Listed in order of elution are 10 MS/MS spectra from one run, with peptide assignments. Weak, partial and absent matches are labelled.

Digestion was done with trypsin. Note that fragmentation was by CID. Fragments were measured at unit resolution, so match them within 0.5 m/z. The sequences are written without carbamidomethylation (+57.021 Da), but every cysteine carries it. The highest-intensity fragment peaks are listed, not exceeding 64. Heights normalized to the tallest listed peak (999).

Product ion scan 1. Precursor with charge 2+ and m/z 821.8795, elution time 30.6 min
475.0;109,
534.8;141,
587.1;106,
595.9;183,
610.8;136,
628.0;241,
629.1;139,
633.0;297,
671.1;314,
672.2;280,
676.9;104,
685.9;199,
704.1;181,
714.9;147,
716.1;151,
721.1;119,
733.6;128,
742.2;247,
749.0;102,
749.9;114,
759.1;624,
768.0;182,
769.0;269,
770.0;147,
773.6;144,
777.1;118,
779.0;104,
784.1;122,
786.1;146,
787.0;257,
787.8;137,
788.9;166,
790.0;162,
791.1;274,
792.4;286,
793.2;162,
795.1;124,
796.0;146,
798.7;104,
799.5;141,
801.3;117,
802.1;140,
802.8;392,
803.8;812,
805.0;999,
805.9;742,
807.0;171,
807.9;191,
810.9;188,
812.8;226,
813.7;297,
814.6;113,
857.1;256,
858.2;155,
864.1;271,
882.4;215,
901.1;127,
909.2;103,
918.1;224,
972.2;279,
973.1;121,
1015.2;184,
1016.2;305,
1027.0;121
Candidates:
1. [Gln->pyro-Glu]-QTASEGASADAPVAQEK (0.90)
PTMs: cyclisation to pyroglutamate on the N-terminus; Monoisotopic mass: 1641.7482 Da; Mass error: -2.3 ppm; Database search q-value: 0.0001; Order not fixed by the main ion series: Q1-A7, S8-A9, P12-V13, A14-K17
Interpreted peaks: 671.1 [y6]; 972.2 [b11]; 857.1 [y8]; 742.2 [y7]; 628.0 [b7]; 812.8 [p-H2O++]; 858.2 [y8 13C]; 786.1 [b9]; 901.1 [b10]; 973.1 [b11 13C]; 475.0 [y4]

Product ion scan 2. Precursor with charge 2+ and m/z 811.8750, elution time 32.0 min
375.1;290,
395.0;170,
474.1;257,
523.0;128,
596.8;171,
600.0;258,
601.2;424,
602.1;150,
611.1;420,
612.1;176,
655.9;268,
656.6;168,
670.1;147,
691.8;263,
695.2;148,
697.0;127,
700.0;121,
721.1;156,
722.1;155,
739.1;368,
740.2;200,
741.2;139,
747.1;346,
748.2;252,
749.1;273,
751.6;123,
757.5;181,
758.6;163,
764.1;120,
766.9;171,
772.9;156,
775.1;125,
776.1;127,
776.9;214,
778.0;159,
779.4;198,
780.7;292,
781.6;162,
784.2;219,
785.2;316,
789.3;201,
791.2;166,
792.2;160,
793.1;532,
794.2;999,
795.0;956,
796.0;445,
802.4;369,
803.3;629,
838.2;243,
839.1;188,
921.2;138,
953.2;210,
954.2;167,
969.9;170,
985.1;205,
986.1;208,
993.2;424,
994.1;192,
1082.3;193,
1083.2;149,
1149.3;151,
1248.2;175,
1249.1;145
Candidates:
1. [Gln->pyro-Glu]-QEATQEDVQHVAER (0.99)
PTMs: cyclisation to pyroglutamate on the N-terminus; Monoisotopic mass: 1621.7332 Da; Mass error: +1.4 ppm; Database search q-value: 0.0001; Order not fixed by the main ion series: Q1-E2, A3-Q5, A12-R14
Interpreted peaks: 611.1 [y5]; 739.1 [y6]; 785.2 [b7]; 375.1 [y3]; 691.8 [y12++]; 474.1 [y4]; 838.2 [y7]; 953.2 [y8]; 740.2 [y6 13C]; 1082.3 [y9]; 612.1 [y5 13C]; 395.0 [b4-H2O]; 1149.3 [b10]; 1083.2 [y9 13C]; 670.1 [b6]; 523.0 [b5-H2O]

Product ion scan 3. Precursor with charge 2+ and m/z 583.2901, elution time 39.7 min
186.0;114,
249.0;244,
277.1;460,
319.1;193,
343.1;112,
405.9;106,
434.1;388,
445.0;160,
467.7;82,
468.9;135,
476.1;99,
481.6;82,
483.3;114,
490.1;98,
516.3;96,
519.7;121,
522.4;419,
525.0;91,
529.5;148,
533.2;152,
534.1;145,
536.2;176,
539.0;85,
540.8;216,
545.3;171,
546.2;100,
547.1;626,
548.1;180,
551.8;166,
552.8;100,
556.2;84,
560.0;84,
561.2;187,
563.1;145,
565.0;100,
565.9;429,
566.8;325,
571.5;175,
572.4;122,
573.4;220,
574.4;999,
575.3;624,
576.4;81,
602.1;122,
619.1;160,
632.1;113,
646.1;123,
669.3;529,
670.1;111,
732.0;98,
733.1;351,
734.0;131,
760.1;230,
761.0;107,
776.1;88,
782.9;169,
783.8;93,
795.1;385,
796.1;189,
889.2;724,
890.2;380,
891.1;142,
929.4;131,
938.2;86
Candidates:
1. FEENVLDATK (0.99)
PTMs: none; Monoisotopic mass: 1164.5663 Da; Mass error: -0.5 ppm; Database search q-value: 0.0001; Order not fixed by the main ion series: F1-E2, A8-K10
Interpreted peaks: 574.4 [p-H2O++]; 889.2 [y8]; 547.1 [y5]; 277.1 [b2]; 434.1 [y4]; 890.2 [y8 13C]; 249.0 [a2]; 760.1 [y7]; 319.1 [y3]; 548.1 [y5 13C]; 445.0 [y8++]; 619.1 [b5]; 646.1 [y6]; 602.1 [b5-NH3]; 761.0 [y7 13C]; 405.9 [b3]

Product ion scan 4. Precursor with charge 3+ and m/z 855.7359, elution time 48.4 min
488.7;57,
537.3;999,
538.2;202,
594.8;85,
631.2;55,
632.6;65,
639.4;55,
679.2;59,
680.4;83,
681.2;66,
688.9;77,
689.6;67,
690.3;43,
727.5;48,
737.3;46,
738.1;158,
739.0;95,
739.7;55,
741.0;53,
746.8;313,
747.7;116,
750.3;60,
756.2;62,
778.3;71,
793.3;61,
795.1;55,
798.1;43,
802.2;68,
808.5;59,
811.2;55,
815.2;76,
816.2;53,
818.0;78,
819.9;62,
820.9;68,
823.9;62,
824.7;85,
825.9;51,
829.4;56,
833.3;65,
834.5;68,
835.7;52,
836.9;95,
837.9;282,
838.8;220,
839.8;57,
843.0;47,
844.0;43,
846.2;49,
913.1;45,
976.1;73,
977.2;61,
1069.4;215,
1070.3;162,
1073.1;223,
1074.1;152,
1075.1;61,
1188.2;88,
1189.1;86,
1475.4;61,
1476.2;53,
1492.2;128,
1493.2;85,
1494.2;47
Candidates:
1. QMLEENKEYIVDPPTVETCNR (0.90)
PTMs: only the fixed ones; Monoisotopic mass: 2564.1887 Da; Mass error: -1.1 ppm; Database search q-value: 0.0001; Order not fixed by the main ion series: Q1-V11, P14-R21
Interpreted peaks: 537.3 [y9++]; 746.8 [b12++]; 837.9 [y14-H2O++ or y14-NH3++]; 1073.1 [y9]; 738.1 [b12-NH3++ or b12-H2O++]; 1074.1 [y9 13C]; 1492.2 [b12]; 1188.2 [y10]; 1493.2 [b12 13C]; 594.8 [y10++]; 680.4 [b11-H2O++ or b11-NH3++]; 976.1 [y8]; 795.1 [b13++]

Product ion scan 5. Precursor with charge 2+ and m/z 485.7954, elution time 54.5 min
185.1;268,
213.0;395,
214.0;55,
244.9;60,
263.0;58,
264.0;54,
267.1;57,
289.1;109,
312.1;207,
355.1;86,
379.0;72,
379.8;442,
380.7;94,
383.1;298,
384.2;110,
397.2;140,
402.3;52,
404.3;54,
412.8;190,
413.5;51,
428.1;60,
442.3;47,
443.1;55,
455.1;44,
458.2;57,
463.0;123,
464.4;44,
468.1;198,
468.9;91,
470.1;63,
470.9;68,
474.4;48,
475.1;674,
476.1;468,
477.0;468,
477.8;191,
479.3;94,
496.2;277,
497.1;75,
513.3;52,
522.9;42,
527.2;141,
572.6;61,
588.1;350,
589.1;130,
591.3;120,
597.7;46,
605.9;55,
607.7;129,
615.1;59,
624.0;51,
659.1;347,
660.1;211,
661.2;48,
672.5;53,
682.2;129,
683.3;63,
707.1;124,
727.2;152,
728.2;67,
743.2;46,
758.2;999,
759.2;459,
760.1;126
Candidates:
1. LVVALWNR (0.99)
PTMs: none; Monoisotopic mass: 969.5760 Da; Mass error: +0.3 ppm; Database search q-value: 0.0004; Order not fixed by the main ion series: L1-V2, N7-R8
Interpreted peaks: 758.2 [y6]; 475.1 [y3]; 477.0 [p-H2O++]; 759.2 [y6 13C]; 379.8 [y6++]; 213.0 [b2]; 588.1 [y4]; 659.1 [y5]; 383.1 [b4]; 496.2 [b5]; 185.1 [a2]; 312.1 [b3]; 589.1 [y4 13C]; 682.2 [b6]; 384.2 [b4 13C]; 289.1 [y2]; 497.1 [b5 13C]; 683.3 [b6 13C]

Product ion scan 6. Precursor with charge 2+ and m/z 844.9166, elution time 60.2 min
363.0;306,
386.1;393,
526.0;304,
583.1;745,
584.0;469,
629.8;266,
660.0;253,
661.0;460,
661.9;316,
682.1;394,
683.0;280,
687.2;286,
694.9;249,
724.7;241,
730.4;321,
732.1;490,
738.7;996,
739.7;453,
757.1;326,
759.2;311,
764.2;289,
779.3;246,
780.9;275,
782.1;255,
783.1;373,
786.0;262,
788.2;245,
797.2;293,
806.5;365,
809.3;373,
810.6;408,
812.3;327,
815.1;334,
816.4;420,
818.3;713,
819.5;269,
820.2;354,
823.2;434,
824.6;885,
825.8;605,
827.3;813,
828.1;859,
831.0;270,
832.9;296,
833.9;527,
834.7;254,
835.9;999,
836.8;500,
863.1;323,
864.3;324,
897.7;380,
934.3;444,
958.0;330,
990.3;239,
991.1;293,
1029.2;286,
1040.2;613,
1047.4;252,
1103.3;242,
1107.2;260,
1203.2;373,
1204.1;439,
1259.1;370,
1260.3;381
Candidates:
1. IMANPDLAMAFQNPR (0.75)
2. IMANPDIAMAFQNPR (0.20)
Interpreted peaks (first sequence): 835.9 [p-H2O++]; 732.1 [y6]; 661.0 [y5]; 934.3 [y8]; 386.1 [y3]; 863.1 [y7]; 687.2 [y12++]; 1047.4 [y9]; 779.3 [y14-H2O++]; 788.2 [y14++]

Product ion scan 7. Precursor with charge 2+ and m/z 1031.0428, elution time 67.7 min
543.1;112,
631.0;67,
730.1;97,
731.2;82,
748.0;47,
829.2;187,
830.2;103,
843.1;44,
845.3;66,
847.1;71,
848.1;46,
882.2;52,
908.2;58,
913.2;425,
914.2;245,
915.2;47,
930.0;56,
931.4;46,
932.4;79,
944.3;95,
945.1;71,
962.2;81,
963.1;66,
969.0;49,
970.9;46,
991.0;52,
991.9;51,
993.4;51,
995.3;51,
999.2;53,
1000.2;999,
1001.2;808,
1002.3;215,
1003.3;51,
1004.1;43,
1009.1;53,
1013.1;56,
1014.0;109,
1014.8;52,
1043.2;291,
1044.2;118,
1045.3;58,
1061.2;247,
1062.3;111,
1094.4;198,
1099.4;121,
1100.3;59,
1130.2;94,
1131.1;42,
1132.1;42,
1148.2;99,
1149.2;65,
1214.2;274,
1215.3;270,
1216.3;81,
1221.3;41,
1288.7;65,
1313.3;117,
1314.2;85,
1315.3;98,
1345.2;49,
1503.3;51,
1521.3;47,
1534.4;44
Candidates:
1. VVTIDGYVDVSPNEEALLK (0.90)
PTMs: none; Monoisotopic mass: 2060.0678 Da; Mass error: +1.6 ppm; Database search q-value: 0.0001; Order not fixed by the main ion series: V1-Y7, P12-K19
Interpreted peaks: 1000.2 [y9]; 1001.2 [y9 13C]; 913.2 [y8]; 1043.2 [b10-H2O]; 1214.2 [y11]; 1061.2 [b10]; 914.2 [y8 13C]; 829.2 [b8-H2O]; 1099.4 [y10]; 1044.2 [b10-H2O 13C]; 1313.3 [y12]; 1062.3 [b10 13C]; 830.2 [b8-H2O 13C]; 1148.2 [b11]; 730.1 [b7-H2O]; 944.3 [b9-H2O]; 1130.2 [b11-H2O]; 1314.2 [y12 13C]; 962.2 [b9]; 847.1 [b8]; 945.1 [b9-H2O 13C]; 1149.2 [b11 13C]; 1100.3 [y10 13C]; 748.0 [b7]; 848.1 [b8 13C]; 1131.1 [b11-H2O 13C]

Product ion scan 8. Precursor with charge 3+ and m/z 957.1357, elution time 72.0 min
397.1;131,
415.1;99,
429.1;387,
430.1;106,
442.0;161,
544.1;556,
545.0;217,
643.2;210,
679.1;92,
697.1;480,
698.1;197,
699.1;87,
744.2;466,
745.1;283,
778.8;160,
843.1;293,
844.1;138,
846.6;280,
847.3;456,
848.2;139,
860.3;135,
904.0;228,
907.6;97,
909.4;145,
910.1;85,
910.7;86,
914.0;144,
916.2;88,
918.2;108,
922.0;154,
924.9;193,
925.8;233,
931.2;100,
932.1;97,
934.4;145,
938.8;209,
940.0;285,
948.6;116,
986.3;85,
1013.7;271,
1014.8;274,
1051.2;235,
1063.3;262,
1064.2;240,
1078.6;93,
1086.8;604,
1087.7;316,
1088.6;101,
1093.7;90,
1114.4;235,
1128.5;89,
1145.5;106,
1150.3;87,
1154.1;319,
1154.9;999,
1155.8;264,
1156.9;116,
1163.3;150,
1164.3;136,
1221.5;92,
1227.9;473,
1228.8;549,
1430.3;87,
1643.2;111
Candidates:
1. ITSLPGQPSGIDFDQYSGYVTVDPGAGK (0.90)
PTMs: none; Monoisotopic mass: 2868.3818 Da; Mass error: +1.2 ppm; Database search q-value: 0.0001; Order not fixed by the main ion series: I1-L4, P5-Q7, P8-I11, D12-Y16, G18-Y19, P24-K28
Interpreted peaks: 1086.8 [y21++]; 544.1 [y6]; 697.1 [b7]; 1227.9 [y24++]; 744.2 [y8]; 429.1 [y5]; 843.1 [y9]; 745.1 [y8 13C]; 1013.7 [b19++]; 1063.3 [y11]; 1051.2 [b11]; 904.0 [b17++]; 545.0 [y6 13C]; 643.2 [y7]; 698.1 [b7 13C]; 778.8 [y15++ or b15++]; 1163.3 [b22++]; 844.1 [y9 13C]; 860.3 [b16++]; 397.1 [b4-H2O]; 430.1 [y5 13C]; 415.1 [b4]; 679.1 [b7-H2O]; 1150.3 [y12]

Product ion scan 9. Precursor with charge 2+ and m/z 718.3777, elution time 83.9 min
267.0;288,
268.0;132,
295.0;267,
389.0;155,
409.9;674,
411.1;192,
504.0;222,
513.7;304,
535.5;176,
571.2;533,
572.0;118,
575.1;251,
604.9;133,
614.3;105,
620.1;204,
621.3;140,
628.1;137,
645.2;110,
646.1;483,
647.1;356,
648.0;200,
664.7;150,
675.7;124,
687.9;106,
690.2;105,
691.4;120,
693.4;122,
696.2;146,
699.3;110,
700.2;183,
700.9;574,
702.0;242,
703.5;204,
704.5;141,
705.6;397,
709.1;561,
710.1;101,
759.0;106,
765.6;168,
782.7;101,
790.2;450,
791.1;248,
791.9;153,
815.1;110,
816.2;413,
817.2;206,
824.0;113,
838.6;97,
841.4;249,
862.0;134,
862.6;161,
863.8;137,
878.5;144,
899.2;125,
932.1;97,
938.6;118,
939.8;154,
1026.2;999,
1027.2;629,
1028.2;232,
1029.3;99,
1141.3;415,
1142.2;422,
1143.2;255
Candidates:
1. FFDPLGLAADLEK (0.99)
PTMs: none; Monoisotopic mass: 1434.7395 Da; Mass error: +1.0 ppm; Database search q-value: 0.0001; Order not fixed by the main ion series: P4-L5, G6-L7, L11-K13
Interpreted peaks: 1026.2 [y10]; 409.9 [b3]; 1027.2 [y10 13C]; 709.1 [p-H2O++]; 571.2 [y11++]; 646.1 [y6]; 790.2 [b7]; 1141.3 [y11]; 816.2 [y8]; 513.7 [y10++]; 295.0 [b2]; 575.1 [y5]; 791.1 [b7 13C]; 504.0 [y4]; 817.2 [y8 13C]; 620.1 [b5]; 389.0 [y3]; 628.1 [y6-H2O]

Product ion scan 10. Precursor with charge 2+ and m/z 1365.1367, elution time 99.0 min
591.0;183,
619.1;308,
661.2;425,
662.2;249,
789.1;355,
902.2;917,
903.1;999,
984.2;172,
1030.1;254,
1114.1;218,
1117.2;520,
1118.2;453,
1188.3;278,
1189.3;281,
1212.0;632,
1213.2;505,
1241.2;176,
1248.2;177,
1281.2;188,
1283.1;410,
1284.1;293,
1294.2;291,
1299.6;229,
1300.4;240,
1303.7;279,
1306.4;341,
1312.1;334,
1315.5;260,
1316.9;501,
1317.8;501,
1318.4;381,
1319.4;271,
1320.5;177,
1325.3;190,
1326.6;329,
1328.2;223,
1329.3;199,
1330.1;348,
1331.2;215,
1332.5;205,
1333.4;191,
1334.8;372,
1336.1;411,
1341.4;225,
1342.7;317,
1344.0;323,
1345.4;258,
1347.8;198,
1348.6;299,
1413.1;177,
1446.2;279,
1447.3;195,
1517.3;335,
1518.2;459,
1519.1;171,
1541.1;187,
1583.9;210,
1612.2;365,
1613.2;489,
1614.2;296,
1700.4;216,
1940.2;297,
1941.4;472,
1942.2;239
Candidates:
1. [Gln->pyro-Glu]-QFGGFVSDYEVAEEASQLQADLAGSK (0.90)
PTMs: cyclisation to pyroglutamate on the N-terminus; Monoisotopic mass: 2728.2504 Da; Mass error: +3.1 ppm; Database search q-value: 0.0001; Order not fixed by the main ion series: Q1-V6, S7-Y9, E10-V11, A20-K26
Interpreted peaks: 902.2 [y9]; 1212.0 [b11]; 1117.2 [y11]; 1213.2 [b11 13C]; 1118.2 [y11 13C]; 661.2 [y7]; 1283.1 [b12]; 1612.2 [b15]; 789.1 [y8]; 1517.3 [y15]; 619.1 [b6]; 1284.1 [b12 13C]; 1188.3 [y12]; 1030.1 [y10]; 1300.4 [y25-H2O++ or y13-NH3]; 591.0 [a6]; 984.2 [b9]